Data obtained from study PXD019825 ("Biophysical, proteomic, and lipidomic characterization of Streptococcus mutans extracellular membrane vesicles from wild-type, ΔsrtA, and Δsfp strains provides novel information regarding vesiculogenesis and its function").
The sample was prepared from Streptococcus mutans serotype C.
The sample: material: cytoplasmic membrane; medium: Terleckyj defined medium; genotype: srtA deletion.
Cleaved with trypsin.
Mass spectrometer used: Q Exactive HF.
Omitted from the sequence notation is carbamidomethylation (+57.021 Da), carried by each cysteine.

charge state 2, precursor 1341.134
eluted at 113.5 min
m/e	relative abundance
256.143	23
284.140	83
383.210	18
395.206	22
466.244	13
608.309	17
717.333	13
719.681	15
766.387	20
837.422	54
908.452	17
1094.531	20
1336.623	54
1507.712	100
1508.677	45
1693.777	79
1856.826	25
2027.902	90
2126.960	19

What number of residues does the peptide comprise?
26 residues.

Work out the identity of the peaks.
* 256.143 = int PW-CO
* 284.140 = int PW
* 395.206 = y3
* 466.244 = y4
* 608.309 = y6
* 717.333 = y15-NH3++
* 766.387 = y8
* 837.422 = y9
* 908.452 = y10
* 1094.531 = y11
* 1336.623 = y14
* 1507.712 = y16
* 1693.777 = y17
* 1856.826 = y18
* 2027.902 = y20
* 2126.960 = y21

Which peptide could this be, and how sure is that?
SLAPWVGNYWGNGGQWAASAAAAGYR (0.99)

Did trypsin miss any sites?
Zero missed sites.

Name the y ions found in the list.
y3, y4, y6, y8, y9, y10, y11, y14, y16, y17, y18, y20 and y21.